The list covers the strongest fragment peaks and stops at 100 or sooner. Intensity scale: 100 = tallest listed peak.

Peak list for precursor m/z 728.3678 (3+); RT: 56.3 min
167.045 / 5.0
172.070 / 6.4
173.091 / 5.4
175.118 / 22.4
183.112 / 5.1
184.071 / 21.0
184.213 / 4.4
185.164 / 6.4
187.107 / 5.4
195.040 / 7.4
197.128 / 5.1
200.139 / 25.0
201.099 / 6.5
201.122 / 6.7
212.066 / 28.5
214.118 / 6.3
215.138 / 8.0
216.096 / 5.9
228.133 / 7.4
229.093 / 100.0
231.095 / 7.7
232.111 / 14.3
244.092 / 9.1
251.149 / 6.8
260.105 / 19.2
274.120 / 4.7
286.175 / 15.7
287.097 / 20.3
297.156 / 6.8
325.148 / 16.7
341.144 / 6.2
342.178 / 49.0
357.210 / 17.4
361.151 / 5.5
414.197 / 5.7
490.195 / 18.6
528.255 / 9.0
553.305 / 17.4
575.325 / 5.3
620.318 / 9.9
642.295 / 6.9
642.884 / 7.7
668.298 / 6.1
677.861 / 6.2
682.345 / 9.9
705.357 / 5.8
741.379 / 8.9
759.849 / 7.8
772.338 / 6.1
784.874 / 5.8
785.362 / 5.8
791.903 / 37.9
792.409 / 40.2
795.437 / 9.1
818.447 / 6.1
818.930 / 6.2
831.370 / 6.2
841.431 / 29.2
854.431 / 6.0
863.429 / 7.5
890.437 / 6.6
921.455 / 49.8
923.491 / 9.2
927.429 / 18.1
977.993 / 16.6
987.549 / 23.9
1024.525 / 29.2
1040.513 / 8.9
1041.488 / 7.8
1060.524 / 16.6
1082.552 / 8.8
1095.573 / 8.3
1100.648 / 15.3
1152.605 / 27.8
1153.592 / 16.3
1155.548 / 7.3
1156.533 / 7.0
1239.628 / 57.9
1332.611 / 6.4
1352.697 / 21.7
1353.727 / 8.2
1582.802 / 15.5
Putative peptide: NNIC[Carbamidomethyl]VTEISGATQLESYRK
Probability: 90%
Formula: C91H151N27O33S
Intensity explained: 64%
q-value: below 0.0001
Residues the ladder does not order: S16-K19
Matched peaks: 173.091 is int(AT), 183.112 is int(VT-H2O), 200.139 is int(NI-CO), 201.099 is a2, 201.122 is int(VT), 212.066 is b2-NH3, 216.096 is int(SGA), 228.133 is int(NI), 229.093 is b2, 231.095 is int(TE), 232.111 is int(C[Carbamidomethyl]V-CO), 260.105 is int(C[Carbamidomethyl]V), 274.120 is int(IC[Carbamidomethyl]), 325.148 is b3-NH3, 342.178 is b3, 361.151 is int(C[Carbamidomethyl]VT), 490.195 is int(C[Carbamidomethyl]VTE), 553.305 is y4, 620.318 is y11++, 682.345 is y5, 741.379 is y13++, 791.903 is y14++, 792.409 is y14++ M+1, 795.437 is y6, 831.370 is b7, 841.431 is y15++, 921.455 is y16++, 923.491 is y7, 927.429 is b8-NH3, 977.993 is y17++, 1024.525 is y8, 1095.573 is y9, 1152.605 is y10, 1239.628 is y11, 1352.697 is y12, 1582.802 is y14

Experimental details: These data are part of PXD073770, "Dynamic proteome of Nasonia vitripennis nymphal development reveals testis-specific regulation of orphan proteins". Source organism: Nasonia vitripennis. Proteins were subjected to digestion with trypsin. The data come from Q Exactive HF.